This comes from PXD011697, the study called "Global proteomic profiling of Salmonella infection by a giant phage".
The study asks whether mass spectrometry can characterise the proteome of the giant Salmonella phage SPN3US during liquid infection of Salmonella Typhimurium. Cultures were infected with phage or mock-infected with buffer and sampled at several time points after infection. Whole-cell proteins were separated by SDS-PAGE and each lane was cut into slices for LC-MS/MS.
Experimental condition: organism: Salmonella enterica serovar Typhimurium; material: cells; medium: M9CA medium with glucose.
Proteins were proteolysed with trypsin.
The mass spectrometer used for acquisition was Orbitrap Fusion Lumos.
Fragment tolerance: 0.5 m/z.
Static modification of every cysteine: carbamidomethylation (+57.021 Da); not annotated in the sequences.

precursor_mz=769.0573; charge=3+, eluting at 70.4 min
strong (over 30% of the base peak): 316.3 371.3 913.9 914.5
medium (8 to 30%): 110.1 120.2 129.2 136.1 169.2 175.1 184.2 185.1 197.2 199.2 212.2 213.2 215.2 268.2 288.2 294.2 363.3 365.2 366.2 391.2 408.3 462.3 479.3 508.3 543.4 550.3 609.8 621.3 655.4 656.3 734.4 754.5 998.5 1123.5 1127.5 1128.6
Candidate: NPPVAPPVSYGVEEDVFHPVR
Estimated probability: 0.99
Mods: none; Calculated monoisotopic mass: 2304.1539 Da; Precursor mass error: -1.7 ppm; Bond coverage: 10 of 20; Termini: one end was not made by the enzyme; Order taken from the database: N1-P2, P3-V4, P6-V12, E14-D15, P19-V20
Explained peaks:
175.1  y1
371.3  y3
508.3  y4
655.4  y5
754.5  y6
998.5  y8
1127.5  y9
913.9  y16++
609.8  y16+++
212.2  b2
408.3  b4
479.3  b5
391.2  b4-NH3
462.3  b5-NH3
184.2  a2
110.1  H immonium
120.2  F immonium
136.1  Y immonium
1128.6  y9 isotope